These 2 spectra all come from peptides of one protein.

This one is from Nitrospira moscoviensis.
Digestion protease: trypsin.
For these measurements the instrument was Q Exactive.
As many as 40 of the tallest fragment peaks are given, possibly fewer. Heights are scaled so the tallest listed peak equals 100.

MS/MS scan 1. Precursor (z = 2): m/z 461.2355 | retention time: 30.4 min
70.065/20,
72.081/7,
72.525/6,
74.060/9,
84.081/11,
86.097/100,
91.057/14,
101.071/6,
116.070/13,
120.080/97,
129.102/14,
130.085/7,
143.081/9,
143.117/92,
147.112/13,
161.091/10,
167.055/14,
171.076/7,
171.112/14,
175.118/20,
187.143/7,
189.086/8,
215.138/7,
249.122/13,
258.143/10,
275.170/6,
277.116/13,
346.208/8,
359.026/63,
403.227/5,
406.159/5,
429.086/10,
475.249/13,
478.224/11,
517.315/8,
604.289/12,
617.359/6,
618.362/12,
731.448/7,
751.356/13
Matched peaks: 84.081: imm K-NH3; 86.097: imm L/I; 101.071: imm Q; 120.080: imm F; 129.102: y1-H2O; 130.085: y1-NH3; 143.117: a2; 147.112: y1; 171.112: b2; 249.122: internal-FE-CO; 258.143: y2-NH3; 275.170: y2; 277.116: internal-FE; 346.208: y3; 406.159: internal-FEE; 475.249: y4; 604.289: y5; 751.356: y6
Candidate: GLFEEAQK
Match confidence: almost certain, 99%

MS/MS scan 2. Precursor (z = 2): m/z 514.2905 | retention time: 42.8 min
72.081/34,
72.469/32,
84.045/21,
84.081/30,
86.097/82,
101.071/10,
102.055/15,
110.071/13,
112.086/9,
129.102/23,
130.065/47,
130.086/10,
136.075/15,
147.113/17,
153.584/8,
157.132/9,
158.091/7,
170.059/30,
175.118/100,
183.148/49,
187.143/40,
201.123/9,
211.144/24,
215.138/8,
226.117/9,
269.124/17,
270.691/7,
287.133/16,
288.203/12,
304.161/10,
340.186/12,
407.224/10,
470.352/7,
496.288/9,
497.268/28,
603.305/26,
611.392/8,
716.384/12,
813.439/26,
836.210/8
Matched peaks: 72.081: imm V; 84.045: imm E-H2O; 86.097: imm L/I; 102.055: imm E; 112.086: imm R-NH3; 158.091: y1-NH3; 175.118: y1; 183.148: internal-LP-CO; 187.143: a2; 211.144: internal-LP; 215.138: b2; 287.133: y2-NH3; 304.161: y2; 340.186: internal-PLE; 407.224: y7^2; 603.305: y5; 716.384: y6; 813.439: y7
Candidate: TLPLEAVER
Match confidence: almost certain, 99%

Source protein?
Transcriptional regulatory protein ZraR (zraR, A0A0K2GHG5).

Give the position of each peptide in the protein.
GLFEEAQK (234-241), TLPLEAVER (410-418).

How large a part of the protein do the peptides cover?
17/459 residues (4%).